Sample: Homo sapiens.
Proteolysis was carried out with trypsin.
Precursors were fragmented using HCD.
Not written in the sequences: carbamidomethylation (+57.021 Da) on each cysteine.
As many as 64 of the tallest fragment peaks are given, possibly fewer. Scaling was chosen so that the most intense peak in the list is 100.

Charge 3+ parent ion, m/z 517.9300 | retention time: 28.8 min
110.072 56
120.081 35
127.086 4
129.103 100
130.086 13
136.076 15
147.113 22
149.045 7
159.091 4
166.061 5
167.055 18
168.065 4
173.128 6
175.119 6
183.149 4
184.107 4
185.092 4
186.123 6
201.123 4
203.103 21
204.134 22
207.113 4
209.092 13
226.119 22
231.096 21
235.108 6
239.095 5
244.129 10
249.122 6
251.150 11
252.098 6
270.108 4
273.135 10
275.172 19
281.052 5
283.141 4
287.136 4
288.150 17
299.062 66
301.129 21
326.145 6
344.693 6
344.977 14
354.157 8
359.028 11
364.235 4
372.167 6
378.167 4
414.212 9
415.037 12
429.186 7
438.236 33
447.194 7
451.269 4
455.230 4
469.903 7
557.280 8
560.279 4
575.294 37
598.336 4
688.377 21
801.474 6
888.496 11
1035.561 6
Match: (carb)-DKTEFSIIHYAGK (confidence 98%)
Modifications: carbamylation on the N-terminus | Molecular formula: C70H106N18O22 | Calculated monoisotopic mass: 1550.7729 Da | Error: -3.0 ppm | Share of listed intensity explained: 54% | From protein: Myosin-11 (MYH11, P35749) | Residues: 571-583 | Organism: Homo sapiens | Measured neutral mass: 1550.768 Da | Stretches of unproven order: D1-K2, T3-E4, S6-I7
Identified fragments: y(1) 147.113, y(2) 204.134, y(3) 275.172, y(4) 438.236, y(5) 575.294, y(5)++ 288.150, y(6) 688.377, y(6)++ 344.693, y(8) 888.496, y(9) 1035.561, b(2) 287.136, y(1)-H2O 129.103, y(1)-NH3 130.086, y(2)-H2O 186.123, b(2)-NH3 270.108, int(IIH) 364.235, int(HYA) 372.167, int(TEF) 378.167, int(IHY) 414.212, int(HYAG) 429.186, int(SIIH) 451.269, immonium H 110.072, immonium F 120.081, immonium Y 136.076